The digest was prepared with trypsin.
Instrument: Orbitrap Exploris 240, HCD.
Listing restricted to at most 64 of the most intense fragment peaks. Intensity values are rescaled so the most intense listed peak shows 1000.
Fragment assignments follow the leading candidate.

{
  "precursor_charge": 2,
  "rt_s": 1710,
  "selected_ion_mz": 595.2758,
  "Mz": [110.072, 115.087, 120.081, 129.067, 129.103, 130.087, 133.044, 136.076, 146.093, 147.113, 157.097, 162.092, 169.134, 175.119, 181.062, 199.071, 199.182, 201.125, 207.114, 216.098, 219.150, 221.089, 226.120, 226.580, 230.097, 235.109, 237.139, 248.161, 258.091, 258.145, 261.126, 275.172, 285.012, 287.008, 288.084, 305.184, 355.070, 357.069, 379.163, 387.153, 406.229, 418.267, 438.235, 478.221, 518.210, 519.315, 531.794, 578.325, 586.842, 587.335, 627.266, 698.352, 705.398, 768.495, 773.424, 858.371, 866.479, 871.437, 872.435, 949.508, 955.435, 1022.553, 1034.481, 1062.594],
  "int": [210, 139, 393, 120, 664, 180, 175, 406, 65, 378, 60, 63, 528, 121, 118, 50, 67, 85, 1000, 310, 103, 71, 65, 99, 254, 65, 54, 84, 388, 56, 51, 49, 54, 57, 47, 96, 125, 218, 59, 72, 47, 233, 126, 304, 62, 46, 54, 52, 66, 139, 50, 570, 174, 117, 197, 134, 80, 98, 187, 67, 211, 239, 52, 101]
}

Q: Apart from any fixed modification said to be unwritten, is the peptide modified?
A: Yes, carbamidomethylation on C4.

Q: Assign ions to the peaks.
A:
y1 +K	147.11
y2 +Q	275.17
y3 +Y	438.24
y5 +PY	698.35
y7 +PC(cam)	955.44
y7²⁺	478.22
b2 +SF	235.11
y1-H2O	129.10
y1-NH3	130.09
y2-NH3	258.15
a2	207.11
internal-PC(cam)PY	518.21
imm(F)	120.08
imm(C(cam))	133.04
imm(Y)	136.08

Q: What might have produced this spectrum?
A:
1. SFPC(cam)PYYQK (99%)

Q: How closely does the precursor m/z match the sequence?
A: Error in ppm: +8.1 (calculated m/z 595.2710).